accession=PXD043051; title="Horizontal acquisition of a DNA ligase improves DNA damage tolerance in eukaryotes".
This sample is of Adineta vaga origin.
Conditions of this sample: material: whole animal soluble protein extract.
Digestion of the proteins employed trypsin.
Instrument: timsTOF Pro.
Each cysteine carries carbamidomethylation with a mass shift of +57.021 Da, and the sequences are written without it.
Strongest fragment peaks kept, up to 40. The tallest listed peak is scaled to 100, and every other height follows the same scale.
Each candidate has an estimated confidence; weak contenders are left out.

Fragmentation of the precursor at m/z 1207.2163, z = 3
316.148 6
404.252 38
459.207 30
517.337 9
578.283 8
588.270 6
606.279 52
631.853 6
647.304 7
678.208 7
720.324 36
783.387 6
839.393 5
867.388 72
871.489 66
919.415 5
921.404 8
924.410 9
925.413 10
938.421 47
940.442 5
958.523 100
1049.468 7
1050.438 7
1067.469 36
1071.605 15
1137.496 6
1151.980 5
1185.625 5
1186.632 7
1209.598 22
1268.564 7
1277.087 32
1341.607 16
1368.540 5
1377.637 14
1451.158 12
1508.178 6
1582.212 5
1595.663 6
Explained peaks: int. SLD (316.148) | y4 (404.252) | b4 (459.207) | a5 (578.283) | b5-H2O (588.270) | b5 (606.279) | y12²⁺ (647.304) | b6 (720.324) | a7 (839.393) | b7 (867.388) | b8-NH3 (921.404) | b8 (938.421) | b9-H2O (1049.468) | b9-NH3 (1050.438) | b9 (1067.469) | y24-NH3²⁺ (1268.564) | y24²⁺ (1277.087) | y25²⁺ (1341.607)
Candidate: (+42.01)-TSLDFNFAEPIASYNDSIDPSM(+15.99)DTSPQDVGSIK (fairly confident)
Precursor error: +2.1 ppm
Explained intensity: 56%
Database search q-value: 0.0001
Neutral mass: 3618.627 Da
Order not shown by the fragments: T1-D4, P10-S21, M22-V29, G30-K33